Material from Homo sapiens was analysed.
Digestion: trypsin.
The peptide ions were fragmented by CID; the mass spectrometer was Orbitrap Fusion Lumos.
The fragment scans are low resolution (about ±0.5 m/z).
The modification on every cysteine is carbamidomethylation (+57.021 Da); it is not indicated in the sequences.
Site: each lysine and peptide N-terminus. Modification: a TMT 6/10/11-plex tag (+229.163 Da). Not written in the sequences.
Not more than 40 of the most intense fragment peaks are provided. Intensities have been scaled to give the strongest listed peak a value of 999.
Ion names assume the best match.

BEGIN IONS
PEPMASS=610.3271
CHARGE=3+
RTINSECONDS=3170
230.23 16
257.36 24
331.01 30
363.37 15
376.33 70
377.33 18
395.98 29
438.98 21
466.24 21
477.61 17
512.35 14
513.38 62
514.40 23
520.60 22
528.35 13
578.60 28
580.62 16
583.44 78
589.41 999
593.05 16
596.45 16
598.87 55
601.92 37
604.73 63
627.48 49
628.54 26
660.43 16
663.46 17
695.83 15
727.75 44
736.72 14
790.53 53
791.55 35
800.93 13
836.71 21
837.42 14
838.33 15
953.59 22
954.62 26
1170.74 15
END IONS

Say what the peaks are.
{"376.33": "y1 +K", "513.38": "y2 +H", "257.36": "y2(2+)", "660.43": "y3 +M[Oxidation]", "438.98": "y5(2+) +SE", "601.92": "y7(2+) +YY", "528.35": "b3 +AQV", "627.48": "b4 +V", "790.53": "b5 +Y", "953.59": "b6 +Y", "377.33": "y1 13C", "514.40": "y2 13C", "628.54": "b4 13C", "791.55": "b5 13C"}

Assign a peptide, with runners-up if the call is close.
AQVVYYSEM[Oxidation]HK (almost certain)

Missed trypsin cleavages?
No missed cleavages.

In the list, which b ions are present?
b3, b4, b5 and b6.

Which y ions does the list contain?
y1, y2, y3, y5 and y7.

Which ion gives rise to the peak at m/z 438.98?
For m/z 438.98, the assignment is y5(2+): the last 5 residues (SEMHK), charge 2+.